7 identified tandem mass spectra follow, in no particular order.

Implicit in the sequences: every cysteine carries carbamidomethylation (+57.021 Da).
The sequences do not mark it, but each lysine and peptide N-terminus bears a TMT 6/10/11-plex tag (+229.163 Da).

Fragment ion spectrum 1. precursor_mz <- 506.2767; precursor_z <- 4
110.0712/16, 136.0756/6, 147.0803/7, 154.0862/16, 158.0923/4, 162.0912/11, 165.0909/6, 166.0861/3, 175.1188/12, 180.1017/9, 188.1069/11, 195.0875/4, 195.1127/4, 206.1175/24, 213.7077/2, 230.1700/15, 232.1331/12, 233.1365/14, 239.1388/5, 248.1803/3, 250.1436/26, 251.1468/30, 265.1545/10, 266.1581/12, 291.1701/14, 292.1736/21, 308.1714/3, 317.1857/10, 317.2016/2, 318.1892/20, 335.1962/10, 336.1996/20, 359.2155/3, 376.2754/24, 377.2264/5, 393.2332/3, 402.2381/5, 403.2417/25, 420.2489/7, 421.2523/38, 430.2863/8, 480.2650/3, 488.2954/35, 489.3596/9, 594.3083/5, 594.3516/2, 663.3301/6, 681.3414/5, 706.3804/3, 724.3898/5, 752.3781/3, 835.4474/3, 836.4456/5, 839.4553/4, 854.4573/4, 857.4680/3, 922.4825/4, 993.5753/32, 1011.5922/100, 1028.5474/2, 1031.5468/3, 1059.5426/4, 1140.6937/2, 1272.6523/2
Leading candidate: YSNSALGHVNCTIK
ID confidence: probable
Peaks accounted for:
110.0712/16 (imm H), 136.0756/6 (imm Y), 147.0803/7 (?), 154.0862/16 (?), 158.0923/4 (?), 162.0912/11 (?), 165.0909/6 (?), 166.0861/3 (?), 175.1188/12 (?), 180.1017/9 (?), 188.1069/11 (?), 195.0875/4 (?), 195.1127/4 (?), 206.1175/24 (?), 213.7077/2 (?), 230.1700/15 (whole tag), 232.1331/12 (?), 233.1365/14 (?), 239.1388/5 (?), 248.1803/3 (?), 250.1436/26 (?), 251.1468/30 (?), 265.1545/10 (?), 266.1581/12 (?), 291.1701/14 (?), 292.1736/21 (?), 308.1714/3 (?), 317.1857/10 (?), 317.2016/2 (?), 318.1892/20 (?), 335.1962/10 (?), 336.1996/20 (?), 359.2155/3 (?), 376.2754/24 (y1), 377.2264/5 (?), 393.2332/3 (b1), 402.2381/5 (?), 403.2417/25 (?), 420.2489/7 (?), 421.2523/38 (?), 430.2863/8 (?), 480.2650/3 (b2), 488.2954/35 (?), 489.3596/9 (y2), 594.3083/5 (b3), 594.3516/2 (?), 663.3301/6 (b4-H2O), 681.3414/5 (b4), 706.3804/3 (y11-NH3++), 724.3898/5 (?), 752.3781/3 (b5), 835.4474/3 (?), 836.4456/5 (?), 839.4553/4 (?), 854.4573/4 (?), 857.4680/3 (?), 922.4825/4 (b7), 993.5753/32 (?), 1011.5922/100 (?), 1028.5474/2 (?), 1031.5468/3 (a8), 1059.5426/4 (b8), 1140.6937/2 (?), 1272.6523/2 (b10)

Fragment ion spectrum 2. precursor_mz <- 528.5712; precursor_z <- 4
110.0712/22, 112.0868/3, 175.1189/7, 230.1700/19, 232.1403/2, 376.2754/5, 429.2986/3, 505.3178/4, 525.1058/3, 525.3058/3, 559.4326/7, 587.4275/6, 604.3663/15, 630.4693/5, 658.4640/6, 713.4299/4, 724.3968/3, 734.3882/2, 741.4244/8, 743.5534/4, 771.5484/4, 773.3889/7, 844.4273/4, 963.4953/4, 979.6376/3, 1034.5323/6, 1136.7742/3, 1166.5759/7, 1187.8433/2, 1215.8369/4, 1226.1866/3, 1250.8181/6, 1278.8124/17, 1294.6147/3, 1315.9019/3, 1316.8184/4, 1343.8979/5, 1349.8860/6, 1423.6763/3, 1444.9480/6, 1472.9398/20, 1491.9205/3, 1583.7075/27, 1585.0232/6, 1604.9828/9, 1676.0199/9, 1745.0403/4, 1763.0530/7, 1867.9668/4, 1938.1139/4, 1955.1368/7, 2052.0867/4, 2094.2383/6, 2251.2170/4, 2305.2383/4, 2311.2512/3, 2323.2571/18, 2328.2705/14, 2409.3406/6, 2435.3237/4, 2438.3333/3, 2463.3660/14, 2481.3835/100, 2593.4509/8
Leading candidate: KKGYNVNDEK
ID confidence: probable
Peaks accounted for:
110.0712/22 (?), 112.0868/3 (?), 175.1189/7 (?), 230.1700/19 (whole tag), 232.1403/2 (?), 376.2754/5 (y1), 429.2986/3 (?), 505.3178/4 (y2), 525.1058/3 (?), 525.3058/3 (?), 559.4326/7 (a1), 587.4275/6 (b1), 604.3663/15 (?), 630.4693/5 (?), 658.4640/6 (?), 713.4299/4 (?), 724.3968/3 (?), 734.3882/2 (y4), 741.4244/8 (?), 743.5534/4 (?), 771.5484/4 (?), 773.3889/7 (?), 844.4273/4 (?), 963.4953/4 (?), 979.6376/3 (?), 1034.5323/6 (?), 1136.7742/3 (?), 1166.5759/7 (?), 1187.8433/2 (?), 1215.8369/4 (?), 1226.1866/3 (?), 1250.8181/6 (a5), 1278.8124/17 (b5), 1294.6147/3 (?), 1315.9019/3 (?), 1316.8184/4 (?), 1343.8979/5 (?), 1349.8860/6 (?), 1423.6763/3 (?), 1444.9480/6 (?), 1472.9398/20 (?), 1491.9205/3 (b7), 1583.7075/27 (?), 1585.0232/6 (?), 1604.9828/9 (?), 1676.0199/9 (?), 1745.0403/4 (?), 1763.0530/7 (?), 1867.9668/4 (?), 1938.1139/4 (?), 1955.1368/7 (?), 2052.0867/4 (?), 2094.2383/6 (?), 2251.2170/4 (?), 2305.2383/4 (?), 2311.2512/3 (?), 2323.2571/18 (?), 2328.2705/14 (?), 2409.3406/6 (?), 2435.3237/4 (?), 2438.3333/3 (?), 2463.3660/14 (?), 2481.3835/100 (?), 2593.4509/8 (?)

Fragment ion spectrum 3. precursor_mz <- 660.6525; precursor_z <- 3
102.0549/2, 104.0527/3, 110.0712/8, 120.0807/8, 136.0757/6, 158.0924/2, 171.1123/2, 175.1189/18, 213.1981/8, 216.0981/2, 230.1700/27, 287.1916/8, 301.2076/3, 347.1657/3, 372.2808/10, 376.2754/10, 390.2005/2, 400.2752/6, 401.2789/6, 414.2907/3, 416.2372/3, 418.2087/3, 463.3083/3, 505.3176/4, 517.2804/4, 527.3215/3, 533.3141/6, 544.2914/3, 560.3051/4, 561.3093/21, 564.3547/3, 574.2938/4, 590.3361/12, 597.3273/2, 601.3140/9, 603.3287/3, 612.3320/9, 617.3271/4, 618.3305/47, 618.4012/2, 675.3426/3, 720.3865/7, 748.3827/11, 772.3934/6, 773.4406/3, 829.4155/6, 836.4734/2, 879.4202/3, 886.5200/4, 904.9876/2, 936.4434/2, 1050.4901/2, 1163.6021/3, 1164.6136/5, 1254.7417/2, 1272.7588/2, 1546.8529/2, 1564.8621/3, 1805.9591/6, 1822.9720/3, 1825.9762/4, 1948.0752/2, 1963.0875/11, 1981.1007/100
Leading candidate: GEQGFMGNTGPTGAVGDR
ID confidence: confident
Peaks accounted for:
102.0549/2 (imm E), 104.0527/3 (imm M), 110.0712/8 (?), 120.0807/8 (imm F), 136.0757/6 (?), 158.0924/2 (y1-NH3), 171.1123/2 (?), 175.1189/18 (y1), 213.1981/8 (?), 216.0981/2 (?), 230.1700/27 (whole tag), 287.1916/8 (b1), 301.2076/3 (?), 347.1657/3 (y3), 372.2808/10 (?), 376.2754/10 (?), 390.2005/2 (?), 400.2752/6 (?), 401.2789/6 (?), 414.2907/3 (?), 416.2372/3 (b2), 418.2087/3 (?), 463.3083/3 (?), 505.3176/4 (?), 517.2804/4 (?), 527.3215/3 (?), 533.3141/6 (?), 544.2914/3 (b3), 560.3051/4 (?), 561.3093/21 (?), 564.3547/3 (?), 574.2938/4 (y6), 590.3361/12 (?), 597.3273/2 (?), 601.3140/9 (b4), 603.3287/3 (?), 612.3320/9 (?), 617.3271/4 (?), 618.3305/47 (?), 618.4012/2 (?), 675.3426/3 (y7), 720.3865/7 (a5), 748.3827/11 (b5), 772.3934/6 (y8), 773.4406/3 (?), 829.4155/6 (y9), 836.4734/2 (?), 879.4202/3 (b6), 886.5200/4 (?), 904.9876/2 (?), 936.4434/2 (b7), 1050.4901/2 (b8), 1163.6021/3 (?), 1164.6136/5 (?), 1254.7417/2 (?), 1272.7588/2 (?), 1546.8529/2 (?), 1564.8621/3 (?), 1805.9591/6 (?), 1822.9720/3 (?), 1825.9762/4 (?), 1948.0752/2 (?), 1963.0875/11 (?), 1981.1007/100 (?)

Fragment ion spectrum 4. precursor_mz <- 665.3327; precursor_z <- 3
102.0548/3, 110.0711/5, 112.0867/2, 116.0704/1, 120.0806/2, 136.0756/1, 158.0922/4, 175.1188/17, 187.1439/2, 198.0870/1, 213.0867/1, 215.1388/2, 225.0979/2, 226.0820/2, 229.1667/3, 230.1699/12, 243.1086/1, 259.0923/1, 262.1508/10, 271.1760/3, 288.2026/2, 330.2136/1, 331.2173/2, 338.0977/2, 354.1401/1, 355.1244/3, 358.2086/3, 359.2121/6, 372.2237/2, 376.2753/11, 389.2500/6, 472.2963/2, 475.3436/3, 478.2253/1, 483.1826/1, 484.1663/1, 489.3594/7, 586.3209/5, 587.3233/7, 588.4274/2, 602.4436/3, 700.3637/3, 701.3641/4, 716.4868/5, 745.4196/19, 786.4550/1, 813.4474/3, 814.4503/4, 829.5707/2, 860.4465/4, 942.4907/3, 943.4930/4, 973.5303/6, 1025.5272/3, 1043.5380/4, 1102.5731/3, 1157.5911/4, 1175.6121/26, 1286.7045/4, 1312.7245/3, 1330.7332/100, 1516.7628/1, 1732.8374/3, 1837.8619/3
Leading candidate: CTWFYKGDTDSR
ID confidence: probable
Peaks accounted for:
102.0548/3 (?), 110.0711/5 (?), 112.0867/2 (imm R-NH3), 116.0704/1 (?), 120.0806/2 (imm F), 136.0756/1 (imm Y), 158.0922/4 (y1-NH3), 175.1188/17 (y1), 187.1439/2 (?), 198.0870/1 (?), 213.0867/1 (?), 215.1388/2 (?), 225.0979/2 (?), 226.0820/2 (?), 229.1667/3 (?), 230.1699/12 (whole tag), 243.1086/1 (?), 259.0923/1 (?), 262.1508/10 (y2), 271.1760/3 (?), 288.2026/2 (?), 330.2136/1 (?), 331.2173/2 (?), 338.0977/2 (?), 354.1401/1 (?), 355.1244/3 (?), 358.2086/3 (?), 359.2121/6 (?), 372.2237/2 (?), 376.2753/11 (?), 389.2500/6 (?), 472.2963/2 (?), 475.3436/3 (?), 478.2253/1 (y4), 483.1826/1 (?), 484.1663/1 (?), 489.3594/7 (?), 586.3209/5 (?), 587.3233/7 (?), 588.4274/2 (?), 602.4436/3 (?), 700.3637/3 (?), 701.3641/4 (?), 716.4868/5 (?), 745.4196/19 (?), 786.4550/1 (?), 813.4474/3 (?), 814.4503/4 (?), 829.5707/2 (?), 860.4465/4 (?), 942.4907/3 (?), 943.4930/4 (?), 973.5303/6 (?), 1025.5272/3 (?), 1043.5380/4 (?), 1102.5731/3 (?), 1157.5911/4 (?), 1175.6121/26 (?), 1286.7045/4 (?), 1312.7245/3 (?), 1330.7332/100 (?), 1516.7628/1 (b8), 1732.8374/3 (b10), 1837.8619/3 (?)

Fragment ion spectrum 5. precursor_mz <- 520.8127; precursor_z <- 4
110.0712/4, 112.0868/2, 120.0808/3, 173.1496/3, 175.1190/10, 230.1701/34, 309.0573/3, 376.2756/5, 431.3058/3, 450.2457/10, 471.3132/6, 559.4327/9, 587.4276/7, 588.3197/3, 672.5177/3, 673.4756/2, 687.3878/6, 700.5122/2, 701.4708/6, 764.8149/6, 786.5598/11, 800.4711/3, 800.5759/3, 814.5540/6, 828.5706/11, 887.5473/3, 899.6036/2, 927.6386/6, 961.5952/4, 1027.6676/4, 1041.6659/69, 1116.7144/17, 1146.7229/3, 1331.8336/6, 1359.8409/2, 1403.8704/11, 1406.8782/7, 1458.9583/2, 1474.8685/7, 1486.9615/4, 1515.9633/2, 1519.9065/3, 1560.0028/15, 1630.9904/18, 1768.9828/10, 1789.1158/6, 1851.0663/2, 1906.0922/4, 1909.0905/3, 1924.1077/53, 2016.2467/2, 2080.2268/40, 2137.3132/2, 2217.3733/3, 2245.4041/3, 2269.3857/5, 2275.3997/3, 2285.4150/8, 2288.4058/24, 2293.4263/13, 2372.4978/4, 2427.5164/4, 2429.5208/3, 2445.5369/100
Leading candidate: KLQAQMKDFQR
ID confidence: probable
Peaks accounted for:
110.0712/4 (?), 112.0868/2 (imm R-NH3), 120.0808/3 (imm F), 173.1496/3 (?), 175.1190/10 (y1), 230.1701/34 (whole tag), 309.0573/3 (?), 376.2756/5 (?), 431.3058/3 (?), 450.2457/10 (y3), 471.3132/6 (?), 559.4327/9 (a1), 587.4276/7 (b1), 588.3197/3 (?), 672.5177/3 (a2), 673.4756/2 (?), 687.3878/6 (?), 700.5122/2 (b2), 701.4708/6 (?), 764.8149/6 (?), 786.5598/11 (?), 800.4711/3 (?), 800.5759/3 (a3), 814.5540/6 (?), 828.5706/11 (b3), 887.5473/3 (?), 899.6036/2 (b4), 927.6386/6 (?), 961.5952/4 (?), 1027.6676/4 (b5), 1041.6659/69 (?), 1116.7144/17 (?), 1146.7229/3 (?), 1331.8336/6 (?), 1359.8409/2 (?), 1403.8704/11 (?), 1406.8782/7 (?), 1458.9583/2 (?), 1474.8685/7 (?), 1486.9615/4 (?), 1515.9633/2 (b7), 1519.9065/3 (?), 1560.0028/15 (?), 1630.9904/18 (b8), 1768.9828/10 (?), 1789.1158/6 (?), 1851.0663/2 (?), 1906.0922/4 (?), 1909.0905/3 (?), 1924.1077/53 (?), 2016.2467/2 (?), 2080.2268/40 (parent), 2137.3132/2 (?), 2217.3733/3 (?), 2245.4041/3 (?), 2269.3857/5 (?), 2275.3997/3 (?), 2285.4150/8 (?), 2288.4058/24 (?), 2293.4263/13 (?), 2372.4978/4 (?), 2427.5164/4 (?), 2429.5208/3 (?), 2445.5369/100 (?)

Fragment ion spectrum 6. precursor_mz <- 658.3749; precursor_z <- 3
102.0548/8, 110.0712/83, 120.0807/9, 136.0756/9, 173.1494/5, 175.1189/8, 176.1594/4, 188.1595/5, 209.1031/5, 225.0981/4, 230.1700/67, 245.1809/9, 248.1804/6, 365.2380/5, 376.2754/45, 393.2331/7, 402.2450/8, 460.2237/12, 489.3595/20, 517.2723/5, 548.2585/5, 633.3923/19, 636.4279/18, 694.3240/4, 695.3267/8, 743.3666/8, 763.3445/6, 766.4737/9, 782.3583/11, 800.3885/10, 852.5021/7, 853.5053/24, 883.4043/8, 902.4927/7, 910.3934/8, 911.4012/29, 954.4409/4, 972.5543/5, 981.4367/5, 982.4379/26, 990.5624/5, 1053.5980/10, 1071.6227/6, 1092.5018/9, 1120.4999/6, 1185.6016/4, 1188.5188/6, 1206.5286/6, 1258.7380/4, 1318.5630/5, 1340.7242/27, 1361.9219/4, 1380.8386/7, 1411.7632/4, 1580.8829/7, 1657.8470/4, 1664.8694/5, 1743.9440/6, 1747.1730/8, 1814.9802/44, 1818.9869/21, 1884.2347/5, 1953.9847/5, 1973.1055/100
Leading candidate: YTGYKGPDAWK
ID confidence: confident
Peaks accounted for:
102.0548/8 (?), 110.0712/83 (?), 120.0807/9 (?), 136.0756/9 (imm Y), 173.1494/5 (?), 175.1189/8 (?), 176.1594/4 (?), 188.1595/5 (?), 209.1031/5 (?), 225.0981/4 (?), 230.1700/67 (whole tag), 245.1809/9 (?), 248.1804/6 (?), 365.2380/5 (a1), 376.2754/45 (y1), 393.2331/7 (b1), 402.2450/8 (?), 460.2237/12 (?), 489.3595/20 (?), 517.2723/5 (?), 548.2585/5 (?), 633.3923/19 (y3), 636.4279/18 (?), 694.3240/4 (?), 695.3267/8 (?), 743.3666/8 (?), 763.3445/6 (?), 766.4737/9 (?), 782.3583/11 (?), 800.3885/10 (?), 852.5021/7 (?), 853.5053/24 (?), 883.4043/8 (?), 902.4927/7 (y6), 910.3934/8 (?), 911.4012/29 (?), 954.4409/4 (?), 972.5543/5 (?), 981.4367/5 (?), 982.4379/26 (?), 990.5624/5 (?), 1053.5980/10 (?), 1071.6227/6 (b5), 1092.5018/9 (?), 1120.4999/6 (?), 1185.6016/4 (?), 1188.5188/6 (?), 1206.5286/6 (?), 1258.7380/4 (?), 1318.5630/5 (?), 1340.7242/27 (b8), 1361.9219/4 (?), 1380.8386/7 (?), 1411.7632/4 (b9), 1580.8829/7 (y10), 1657.8470/4 (?), 1664.8694/5 (?), 1743.9440/6 (?), 1747.1730/8 (?), 1814.9802/44 (?), 1818.9869/21 (?), 1884.2347/5 (?), 1953.9847/5 (?), 1973.1055/100 (parent)

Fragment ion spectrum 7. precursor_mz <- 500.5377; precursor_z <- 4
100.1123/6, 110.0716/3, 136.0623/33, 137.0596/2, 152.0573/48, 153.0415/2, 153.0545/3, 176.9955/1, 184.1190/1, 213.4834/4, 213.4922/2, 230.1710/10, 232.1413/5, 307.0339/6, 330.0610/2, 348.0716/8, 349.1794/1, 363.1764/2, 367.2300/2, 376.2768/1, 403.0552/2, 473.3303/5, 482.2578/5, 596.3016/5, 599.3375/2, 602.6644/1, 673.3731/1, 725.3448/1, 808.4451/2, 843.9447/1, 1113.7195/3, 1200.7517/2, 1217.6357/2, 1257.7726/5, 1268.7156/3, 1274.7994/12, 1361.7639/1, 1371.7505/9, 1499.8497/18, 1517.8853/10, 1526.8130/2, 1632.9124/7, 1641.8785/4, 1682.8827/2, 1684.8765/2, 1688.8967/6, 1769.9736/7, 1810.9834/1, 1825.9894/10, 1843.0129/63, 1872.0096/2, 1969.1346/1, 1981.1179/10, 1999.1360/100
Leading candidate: HDNEGSGSKRPK
ID confidence: confident
Peaks accounted for:
100.1123/6 (?), 110.0716/3 (imm H), 136.0623/33 (?), 137.0596/2 (?), 152.0573/48 (?), 153.0415/2 (?), 153.0545/3 (?), 176.9955/1 (?), 184.1190/1 (b1++), 213.4834/4 (?), 213.4922/2 (?), 230.1710/10 (whole tag), 232.1413/5 (?), 307.0339/6 (?), 330.0610/2 (?), 348.0716/8 (?), 349.1794/1 (?), 363.1764/2 (b4++), 367.2300/2 (b1), 376.2768/1 (y1), 403.0552/2 (?), 473.3303/5 (y2), 482.2578/5 (b2), 596.3016/5 (b3), 599.3375/2 (?), 602.6644/1 (?), 673.3731/1 (?), 725.3448/1 (b4), 808.4451/2 (y11-NH3++), 843.9447/1 (?), 1113.7195/3 (y6-NH3), 1200.7517/2 (y7-NH3), 1217.6357/2 (?), 1257.7726/5 (y8-NH3), 1268.7156/3 (?), 1274.7994/12 (y8), 1361.7639/1 (?), 1371.7505/9 (?), 1499.8497/18 (?), 1517.8853/10 (y10), 1526.8130/2 (b10), 1632.9124/7 (y11), 1641.8785/4 (?), 1682.8827/2 (?), 1684.8765/2 (?), 1688.8967/6 (?), 1769.9736/7 (?), 1810.9834/1 (?), 1825.9894/10 (?), 1843.0129/63 (?), 1872.0096/2 (?), 1969.1346/1 (?), 1981.1179/10 (?), 1999.1360/100 (parent)

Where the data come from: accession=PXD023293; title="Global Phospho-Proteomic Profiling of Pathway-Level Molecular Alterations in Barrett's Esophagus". Taxon: Homo sapiens. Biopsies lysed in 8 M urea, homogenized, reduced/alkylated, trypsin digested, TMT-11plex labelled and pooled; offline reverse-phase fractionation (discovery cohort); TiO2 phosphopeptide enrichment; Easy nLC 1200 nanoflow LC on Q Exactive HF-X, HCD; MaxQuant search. Proteins were subjected to digestion with trypsin. The peptides were measured on Q Exactive HF-X. These are deconvoluted peaks, so an ion of higher charge, the precursor included, can appear at its 1+ m/z.